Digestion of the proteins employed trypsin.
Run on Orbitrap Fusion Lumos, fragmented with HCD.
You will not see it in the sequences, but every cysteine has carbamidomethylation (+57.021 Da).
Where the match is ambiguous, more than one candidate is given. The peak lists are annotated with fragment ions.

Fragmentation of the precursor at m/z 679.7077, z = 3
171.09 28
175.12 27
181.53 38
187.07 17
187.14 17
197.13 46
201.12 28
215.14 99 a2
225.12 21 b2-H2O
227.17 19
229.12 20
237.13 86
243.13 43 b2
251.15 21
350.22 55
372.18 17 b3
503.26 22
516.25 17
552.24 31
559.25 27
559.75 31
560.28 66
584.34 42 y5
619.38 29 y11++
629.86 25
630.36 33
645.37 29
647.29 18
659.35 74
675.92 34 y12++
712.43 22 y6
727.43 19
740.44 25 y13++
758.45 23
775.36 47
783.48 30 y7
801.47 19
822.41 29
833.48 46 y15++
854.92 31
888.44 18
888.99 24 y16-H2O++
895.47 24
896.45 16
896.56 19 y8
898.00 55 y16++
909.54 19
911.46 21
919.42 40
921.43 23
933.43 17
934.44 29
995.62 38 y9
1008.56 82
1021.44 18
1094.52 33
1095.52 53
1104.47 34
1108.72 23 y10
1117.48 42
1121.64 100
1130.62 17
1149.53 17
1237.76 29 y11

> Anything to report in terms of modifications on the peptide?
No modification to report.

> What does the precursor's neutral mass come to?
By the relation M = (m/z − 1.00728) × 3, M is 2036.101 Da.

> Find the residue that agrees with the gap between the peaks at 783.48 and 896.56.
The gap amounts to 113.08; the matching residue is leucine or isoleucine (L/I) at residue mass 113.08.

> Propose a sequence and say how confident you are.
EIEGEEIEIVLAKPPDKK (99%)

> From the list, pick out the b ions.
b2 and b3.

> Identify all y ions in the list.
y5, y6, y7, y8, y9, y10, y11, y12, y13, y15 and y16.

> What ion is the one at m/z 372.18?
The signal at m/z 372.18 corresponds to b3, namely the first 3 residues (EIE), charge 1+.